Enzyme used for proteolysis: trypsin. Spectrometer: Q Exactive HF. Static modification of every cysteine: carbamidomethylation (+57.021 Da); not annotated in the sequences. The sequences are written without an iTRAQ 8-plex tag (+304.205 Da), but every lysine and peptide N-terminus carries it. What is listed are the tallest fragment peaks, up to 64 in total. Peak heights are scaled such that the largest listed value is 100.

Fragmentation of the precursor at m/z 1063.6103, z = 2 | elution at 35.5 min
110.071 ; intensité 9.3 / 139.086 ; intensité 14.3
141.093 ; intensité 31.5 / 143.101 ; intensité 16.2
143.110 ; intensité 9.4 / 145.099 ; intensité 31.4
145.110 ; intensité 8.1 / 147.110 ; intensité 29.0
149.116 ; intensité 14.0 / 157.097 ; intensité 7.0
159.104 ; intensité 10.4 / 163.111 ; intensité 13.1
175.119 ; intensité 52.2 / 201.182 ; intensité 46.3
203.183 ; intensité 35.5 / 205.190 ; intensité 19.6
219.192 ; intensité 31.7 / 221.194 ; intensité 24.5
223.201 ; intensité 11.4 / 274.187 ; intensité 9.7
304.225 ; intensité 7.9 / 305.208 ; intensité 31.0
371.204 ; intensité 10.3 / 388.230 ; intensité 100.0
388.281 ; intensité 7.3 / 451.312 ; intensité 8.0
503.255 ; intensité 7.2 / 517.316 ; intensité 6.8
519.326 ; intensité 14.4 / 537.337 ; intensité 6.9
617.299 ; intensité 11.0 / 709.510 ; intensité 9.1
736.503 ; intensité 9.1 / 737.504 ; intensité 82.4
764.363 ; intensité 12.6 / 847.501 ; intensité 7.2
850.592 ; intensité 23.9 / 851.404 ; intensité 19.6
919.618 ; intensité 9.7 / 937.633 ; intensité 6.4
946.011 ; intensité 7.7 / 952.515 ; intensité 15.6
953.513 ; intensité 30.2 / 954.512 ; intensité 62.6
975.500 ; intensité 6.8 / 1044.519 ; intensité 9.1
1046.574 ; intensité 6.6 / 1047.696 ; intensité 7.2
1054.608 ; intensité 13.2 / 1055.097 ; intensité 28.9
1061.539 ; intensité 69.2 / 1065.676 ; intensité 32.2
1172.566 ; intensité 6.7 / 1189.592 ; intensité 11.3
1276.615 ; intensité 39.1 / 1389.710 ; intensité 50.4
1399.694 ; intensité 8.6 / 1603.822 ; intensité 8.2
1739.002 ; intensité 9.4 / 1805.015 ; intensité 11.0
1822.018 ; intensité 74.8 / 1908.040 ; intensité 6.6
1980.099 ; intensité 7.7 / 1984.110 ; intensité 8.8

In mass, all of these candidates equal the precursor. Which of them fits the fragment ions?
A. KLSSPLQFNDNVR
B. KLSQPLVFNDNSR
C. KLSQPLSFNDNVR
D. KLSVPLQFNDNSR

It's C: KLSQPLSFNDNVR.

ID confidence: confident, 99%
What each peak is: 388.230 y3; 737.504 b1; 1061.539 y9; 175.119 y1; 1389.710 y12; 1276.615 y11; 1065.676 b4; 1055.097 prec-NH3 2+; 850.592 b2; 851.404 y7; 1054.608 prec-H2O 2+; 764.363 y6; 1189.592 y10; 617.299 y5; 371.204 y3-NH3; 919.618 b3-H2O; 274.187 y2; 1739.002 b10; 709.510 a1; 1044.519 y9-NH3; 503.255 y4; 1047.696 b4-H2O; 1172.566 y10-NH3; 937.633 b3